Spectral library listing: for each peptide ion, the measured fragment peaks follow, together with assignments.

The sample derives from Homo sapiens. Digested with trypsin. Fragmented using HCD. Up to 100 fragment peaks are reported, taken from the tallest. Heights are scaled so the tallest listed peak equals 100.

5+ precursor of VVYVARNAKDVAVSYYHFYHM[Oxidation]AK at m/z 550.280
110.071,22 immonium H
120.081,5 immonium F
129.102,14 y1-18
136.075,58 immonium Y
143.118,5
147.112,5 y1
171.113,4
171.149,95 a2
175.089,4
187.107,10
199.144,29 b2
203.084,4
215.102,6
218.149,7 y2
223.107,6
235.143,51
239.094,4
263.138,25
286.138,7 internal-DVA
301.129,5
301.185,4 y3-64
362.205,4 b3
365.183,10 y3
402.228,5
406.690,4 y6^2
450.737,6
459.742,26
475.219,14 y7^2
495.277,12
502.244,10 y4
509.276,19
522.289,4
530.798,9
541.319,21
544.798,10
556.749,8 y8^2
558.812,5 b10^2
579.960,5
580.308,8
580.835,5
594.334,6
597.549,6
597.797,4
601.309,7 y5-64
604.319,5
609.334,6
622.064,16
622.315,24
622.566,25
633.565,4
633.812,10
634.060,10
637.849,4
638.065,55
638.314,96
638.564,100
640.389,11
646.834,4
647.081,10
647.337,10
649.799,11 y10-64^2
656.346,7
662.832,18
663.081,35
663.330,31
665.307,18 y5
673.797,5
675.356,13
681.798,35 y10^2
692.381,7
699.331,7 y11-64^2
731.331,20 y11^2
734.852,10 y12-64^2
741.704,5
742.042,7
748.375,13 y6-64
755.411,12
763.039,12 y19^3
763.373,21 y19^3 isotope
766.851,26 y12^2
767.352,26 y12^2 isotope
796.063,10 y20^3
796.395,24 y20^3 isotope
800.910,4
803.452,10
812.374,22 y6
816.382,12 y13^2
826.451,9
841.898,6 y14-64^2
842.401,8 y14-64^2 isotope
850.419,6 y21^3
869.438,4
873.897,15 y14^2
885.437,8 y7-64
897.410,7
918.475,8
925.522,7
949.430,13 y7
1088.581,8
1112.494,5 y8
How sure: 0.99

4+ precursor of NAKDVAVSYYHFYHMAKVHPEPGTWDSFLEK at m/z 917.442
110.071,23 immonium H
120.081,18 immonium F
129.102,95 y1-18
130.086,12 y1-17
136.076,16 immonium Y
147.112,21 y1
158.092,26 a2
186.087,17 b2
199.107,14 internal-PE-28
200.138,10 internal-AK
210.123,12
227.102,17 internal-PE
239.113,11
240.134,8
258.144,15 y2-18
276.154,16 y2
286.138,12 internal-DVA
297.155,13 b3-17
310.174,8
389.237,11 y3
412.181,19 b4-17
429.208,38 b4
511.249,8 b5-17
528.277,25 b5
557.234,7 internal-PGTWD
590.286,35 y10^2
599.313,13 b6
623.338,33 y5
624.803,22 b11^2
698.356,13
698.837,9
703.334,24 y12^2
704.350,11
745.704,9
749.020,8
754.701,26 b19^3
762.858,10 y13-18^2
768.427,12
771.866,15 y13^2
821.398,8 y14^2
824.718,9
830.066,22 b21^3
848.908,11
852.733,7 y21^3
867.418,9
867.911,11
868.411,13
871.178,16
871.422,35
871.671,35
889.183,9
889.425,9
891.931,10
907.424,10 y7-17
913.185,33 precursor-17^4
913.434,51 precursor-17^4 isotope
924.438,8 y7
943.467,9
948.473,9 b9
961.459,13 y23^3
974.953,13
975.455,17
980.960,9
986.486,12 y17^2
990.468,23 y24^3
1014.479,9
1023.486,24 y25^3
1039.500,9
1045.488,8
1047.162,27 y26^3
1047.494,62 y26^3 isotope
1054.509,11 b18-17^2
1055.001,21 y18^2
1063.515,8
1080.192,19 y27^3
1088.503,20
1093.513,10 b28^3
1111.536,13 b10
1112.523,14
1118.526,49 y28^3
1123.546,10
1131.548,30 b19^2
1136.543,21 y19^2
1161.227,12 y29^3
1161.559,28 y10-18
1161.866,20
1174.881,7
1179.564,100 y10
1198.718,12
1200.082,8
1210.080,16 y20^2
1210.581,28 y20^2 isotope
1211.067,19
1259.563,8
1278.602,7 y21^2
1279.111,15 y21^2 isotope
1279.587,11
1308.604,10 y11
1405.657,73 y12
1542.723,10 y13
How sure: 0.99

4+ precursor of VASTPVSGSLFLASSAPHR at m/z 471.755
110.072,3 immonium H
116.071,4
120.081,54 immonium F
131.082,4 internal-AS-28
143.082,3
143.118,22 a2
145.061,6 internal-SG
157.134,7 internal-LA-28
159.077,5 internal-AS
169.134,20 internal-PV-28
171.077,8
171.113,24 b2
173.129,9 internal-SL-28
175.119,31 y1
185.129,6 internal-LA
197.129,15 internal-PV
201.124,6 internal-SL
205.119,8 y3^2
210.087,3
214.083,13 internal-SGS-18
214.629,31
228.098,7
228.626,5
232.093,8 internal-SGS
233.165,45 internal-LF-28
235.120,10 internal-PH
240.134,16 b3-18
242.114,3
250.120,3
252.148,3
258.146,5 b3
261.160,24 internal-LF
266.150,3 internal-PVS-18
268.130,4
268.166,10
275.149,3 y5-18^2
280.167,3
284.160,10 internal-PVS
296.160,5
296.197,3
299.172,6
303.170,4
309.156,4
312.179,8 y2
318.664,3 y6-18^2
323.172,11
327.166,9
330.182,8 internal-SLF-18
331.190,3
332.197,4 internal-FLA
334.140,4
341.146,3
341.182,35 b4-18
345.179,3 internal-SGSL
348.192,5 internal-SLF
349.192,8
350.166,3
354.185,4 y7-18^2
359.193,9 b4
363.189,8 y7^2
367.198,6
367.236,3
392.200,8 y3-17
393.214,4
394.212,3
401.219,3
409.231,69 y3
410.725,3 y8-18^2
412.220,3
419.730,3 y8^2
420.225,14
421.219,4
429.213,3
438.235,17 b5-18
446.239,3
456.245,11 b5
474.234,8
480.269,25 y4
492.242,4
493.262,5 y9^2
519.293,6
523.289,4
537.303,3 b6-18
567.300,42 y5
587.321,5
618.313,4
636.324,4 y6-18
637.313,3
654.333,86 y6
658.349,3
665.344,3 y13^2
670.354,5
688.369,4
689.362,4
707.360,8 y7-18
708.352,5
725.370,100 y7
768.394,3 b9-18
838.455,27 y8
985.524,17 y9
How sure: 0.99

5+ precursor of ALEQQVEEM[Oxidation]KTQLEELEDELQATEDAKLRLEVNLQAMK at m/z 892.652
101.071,18 immonium Q
102.055,34 immonium E
104.053,8 immonium M
120.081,45
129.102,44 y1-18
136.076,28
147.113,10 y1
157.134,100 a2
159.092,27
185.128,59 b2
215.139,10
231.098,8
233.129,18
240.096,34
242.149,10
243.133,11
257.124,9
258.108,21
314.170,9 b3
368.155,24
390.218,19
442.230,9 b4
570.285,19 b5
601.334,11 y10^2
669.350,8 b6
750.364,11
779.425,22
806.085,19
811.830,9
814.948,9 y14^2
848.757,11 y22^3
849.097,27 y22^3 isotope
849.437,47 y22^3 2nd isotope
856.212,9
872.103,10
879.471,22 y15^2
880.463,10
884.448,20
884.707,9
886.033,9
886.459,18 y23^3
887.129,11
894.936,10
911.953,24
915.466,8 y8-17
916.952,11
927.454,9 b8
929.466,12 y24^3
929.813,11
929.974,43
930.499,43
940.939,10
944.204,11
944.466,20
948.464,11
948.713,43
948.955,28
965.525,63 y17^2
966.512,32
972.827,26
973.492,52
974.232,25
996.737,9
1000.750,9
1001.258,14
1001.494,25
1001.744,20
1005.235,9
1005.744,22
1006.002,26
1010.173,27 y26^3
1011.502,9
1021.031,29 y18-17^2
1023.539,10
1029.555,57 y18^2
1030.043,48
1033.029,9
1033.260,28
1033.511,39
1033.742,18
1037.512,8
1037.754,8
1038.003,18
1052.490,8
1061.011,11
1064.528,18
1069.775,20
1070.024,17
1082.113,9
1086.092,10 y19^2
1106.546,9
1151.598,9
1208.126,12 y21^2
1208.606,23
1264.644,10
1264.922,10
1272.642,9 y22^2
1273.636,9
1303.626,9 b11
1329.681,9
How sure: 0.99